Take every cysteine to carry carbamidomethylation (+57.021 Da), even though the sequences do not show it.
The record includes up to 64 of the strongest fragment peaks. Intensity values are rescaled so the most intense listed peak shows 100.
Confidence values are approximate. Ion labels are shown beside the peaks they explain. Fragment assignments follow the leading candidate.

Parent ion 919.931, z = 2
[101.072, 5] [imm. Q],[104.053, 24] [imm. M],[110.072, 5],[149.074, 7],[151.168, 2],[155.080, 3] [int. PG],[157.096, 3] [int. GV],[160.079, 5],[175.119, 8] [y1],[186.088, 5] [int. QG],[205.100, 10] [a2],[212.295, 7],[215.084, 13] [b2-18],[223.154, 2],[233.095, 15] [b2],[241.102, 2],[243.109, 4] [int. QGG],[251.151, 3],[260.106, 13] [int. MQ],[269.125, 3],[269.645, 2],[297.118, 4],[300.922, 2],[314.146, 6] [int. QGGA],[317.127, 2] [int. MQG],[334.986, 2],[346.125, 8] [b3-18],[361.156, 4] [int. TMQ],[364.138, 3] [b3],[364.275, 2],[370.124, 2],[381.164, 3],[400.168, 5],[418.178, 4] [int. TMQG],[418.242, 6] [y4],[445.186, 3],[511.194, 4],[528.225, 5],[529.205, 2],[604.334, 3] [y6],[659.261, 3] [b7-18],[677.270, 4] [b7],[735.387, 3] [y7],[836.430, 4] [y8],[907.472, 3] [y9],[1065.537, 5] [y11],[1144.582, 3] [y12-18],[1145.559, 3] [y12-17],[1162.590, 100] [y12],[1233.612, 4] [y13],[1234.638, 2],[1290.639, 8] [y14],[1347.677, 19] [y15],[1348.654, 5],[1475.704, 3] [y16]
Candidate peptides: {"MTMQGGAPGTATMSVSGVR": "very high"}
Modifications: none; Chemical formula: C73H127N23O26S3; Monoisotopic mass: 1837.8485 Da; Cleavages seen: 13 of 18; From protein: Membrane protein (H16_A0993, Q0KCY5); Protein positions: 53-71

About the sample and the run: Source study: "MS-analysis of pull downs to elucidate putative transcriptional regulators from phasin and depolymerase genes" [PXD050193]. Source species: Cupriavidus necator H16. Recorded for this sample: strain: Re2058/pCB113 (derived from H16); material: promoter pull-down eluate from crude protein extract; medium: mineral salts medium with canola oil and urea; treatment: promoter DNA pull-down. Digestion of the proteins employed trypsin. Which instrument? Q Exactive HF. These are deconvoluted peaks, so an ion of higher charge, the precursor included, can appear at its 1+ m/z.